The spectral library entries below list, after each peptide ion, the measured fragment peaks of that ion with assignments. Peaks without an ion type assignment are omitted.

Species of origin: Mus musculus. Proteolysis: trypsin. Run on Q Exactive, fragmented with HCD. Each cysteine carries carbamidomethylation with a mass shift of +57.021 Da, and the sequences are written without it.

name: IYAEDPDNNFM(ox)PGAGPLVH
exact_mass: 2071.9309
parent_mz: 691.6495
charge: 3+
mass: [156.08, 226.12, 237.13, 249.16, 255.14, 268.17, 277.15, 283.14, 310.21, 327.13, 339.20, 348.19, 367.23, 374.21, 441.17, 465.28, 477.24, 479.18, 493.28, 522.30, 588.24, 592.26, 650.36, 747.41, 830.45, 901.35, 918.39, 1015.39, 1032.42]
height: [46, 8, 5, 68, 22, 14, 39, 13, 5, 10, 6, 12, 7, 6, 17, 29, 7, 7, 27, 16, 11, 11, 17, 100, 6, 5, 10, 12, 17]
annotation: ["y(1)", "internal-PGA", "y(2)-H2O", "a(2)", "y(2)", "internal-GPL", "b(2)", "internal-PGAG", "internal-PLV", "internal-PDN", "internal-AGPL", "b(3)", "internal-GPLV", "y(8)++", "internal-PDNN", "y(4)", "b(4)", "internal-YAED", "internal-PGAGPL", "y(5)", "internal-PDNNF", "b(5)", "y(7)", "y(8)", "y(9)-CH4SO", "b(8)-NH3", "b(8)", "b(9)-NH3", "b(9)"]
Confidence: 99%

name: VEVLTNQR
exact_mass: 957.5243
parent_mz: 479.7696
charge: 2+
mass: [72.08, 74.06, 84.04, 86.10, 87.06, 101.07, 102.05, 112.09, 158.09, 175.12, 201.12, 229.12, 286.15, 303.18, 328.19, 417.22, 501.24, 518.27, 613.34, 631.35, 730.42, 859.47]
height: [100, 10, 16, 79, 6, 11, 20, 8, 8, 27, 66, 74, 5, 6, 5, 9, 5, 36, 4, 62, 51, 11]
annotation: ["imm V", "imm T", "imm E-H2O", "imm L/I", "imm N", "imm Q", "imm E", "imm R-NH3", "y(1)-NH3", "y(1)", "a(2)", "b(2)", "y(2)-NH3", "y(2)", "b(3)", "y(3)", "y(4)-NH3", "y(4)", "y(5)-H2O", "y(5)", "y(6)", "y(7)"]
Confidence: 99%